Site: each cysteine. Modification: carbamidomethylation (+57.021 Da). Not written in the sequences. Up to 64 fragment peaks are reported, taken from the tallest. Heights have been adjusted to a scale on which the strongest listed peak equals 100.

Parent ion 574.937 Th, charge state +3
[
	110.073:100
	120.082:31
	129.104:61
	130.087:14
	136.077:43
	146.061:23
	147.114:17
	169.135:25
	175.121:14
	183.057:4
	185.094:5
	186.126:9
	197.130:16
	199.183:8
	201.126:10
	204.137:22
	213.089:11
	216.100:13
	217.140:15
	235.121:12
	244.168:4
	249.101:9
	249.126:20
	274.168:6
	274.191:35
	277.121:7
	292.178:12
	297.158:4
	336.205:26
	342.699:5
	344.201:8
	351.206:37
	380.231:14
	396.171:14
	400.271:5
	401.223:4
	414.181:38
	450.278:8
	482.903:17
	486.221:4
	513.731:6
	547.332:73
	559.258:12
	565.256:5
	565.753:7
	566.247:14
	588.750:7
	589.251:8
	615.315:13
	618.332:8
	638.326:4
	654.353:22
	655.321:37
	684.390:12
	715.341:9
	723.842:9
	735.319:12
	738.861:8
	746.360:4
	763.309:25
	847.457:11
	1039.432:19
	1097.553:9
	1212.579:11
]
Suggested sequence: FEHPN(deam)SYYHPVFGK (99%)
Modified residues: deamidation on N5; Intensity explained: 70%; Observed mass: 1721.789 Da; Order not shown by the fragments: F1-E2, S6-Y7
Explained peaks: imm H at 110.073, y5 at 547.332, y1-H2O at 129.104, imm Y at 136.077, b3 at 414.181, y3 at 351.206, y11^2+ at 655.321, imm F at 120.082, int PV-CO at 169.135, int PN(deam)SYYH at 763.309, y2 at 204.137, a2 at 249.126, b8 at 1039.432, y1 at 147.114, y12^3+ at 482.903, int PV at 197.130, y1-NH3 at 130.087, b3-H2O at 396.171, int HP at 235.121, y6 at 684.390, y7 at 847.457, int PN(deam) at 213.089, y10 at 1212.579, y9 at 1097.553, y12-NH3^2+ at 715.341, y2-H2O at 186.126, b9^2+ M+1 at 589.251, int PVF at 344.201, y4 at 450.278, b2 at 277.121, b9^2+ at 588.750, y5^2+ at 274.168, y6^2+ at 342.699, int PN(deam)-CO at 185.094, int PVFG at 401.223

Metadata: Sampled organism(s): Homo sapiens. Cleaved with trypsin. The experiment used HCD for fragmentation.